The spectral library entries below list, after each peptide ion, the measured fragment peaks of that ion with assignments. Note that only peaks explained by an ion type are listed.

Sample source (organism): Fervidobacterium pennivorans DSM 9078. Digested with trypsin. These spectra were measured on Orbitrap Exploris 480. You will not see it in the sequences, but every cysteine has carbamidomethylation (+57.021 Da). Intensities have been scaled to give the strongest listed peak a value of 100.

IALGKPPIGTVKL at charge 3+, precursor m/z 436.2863
(132.1015,4) = y1; (157.1334,100) = a2; (185.1284,51) = b2; (233.1640,5) = b5-H2O++; (260.1965,23) = y2; (268.1660,13) = internal PIG; (299.2088,5) = internal LGK; (365.2201,5) = internal PPIG; (412.7653,30) = y8++; (466.2674,5) = internal PPIGT
(505.3275,5) = y10++; (517.3329,6) = y5; (561.8687,8) = y11++; (565.3330,11) = internal PPIGTV; (597.3877,6) = y12++; (597.8892,6) = y12++ iso1; (727.4662,12) = y7; (806.5171,4) = y8-H2O; (824.5219,96) = y8; (1009.6482,7) = y10
Match probability: 99%

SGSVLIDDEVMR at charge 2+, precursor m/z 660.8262
(145.0608,11) = b2; (159.1128,10) = internal SV-CO; (175.1188,19) = y1; (185.1646,9) = internal VL-CO; (187.1077,6) = internal SV; (199.1803,6) = internal LI-CO; (204.0979,4) = a3; (213.1599,6) = internal VL; (214.0820,32) = b3-H2O; (227.1759,3) = internal LI
(231.1138,4) = internal VM; (232.0926,34) = b3; (282.1817,4) = internal SVL-H2O; (289.1318,4) = y2-NH3; (300.1926,3) = internal SVL; (303.1660,13) = a4; (306.1598,5) = y2; (313.1505,34) = b4-H2O; (331.1604,15) = b4; (360.1038,4) = internal DDE
(405.2271,6) = y3; (416.2505,8) = a5; (426.2339,10) = b5-H2O; (444.2451,9) = b5; (534.2697,17) = y4; (649.2959,26) = y5; (764.3232,68) = y6; (877.4071,100) = y7; (990.4910,91) = y8; (1089.5590,9) = y9
Match probability: 99%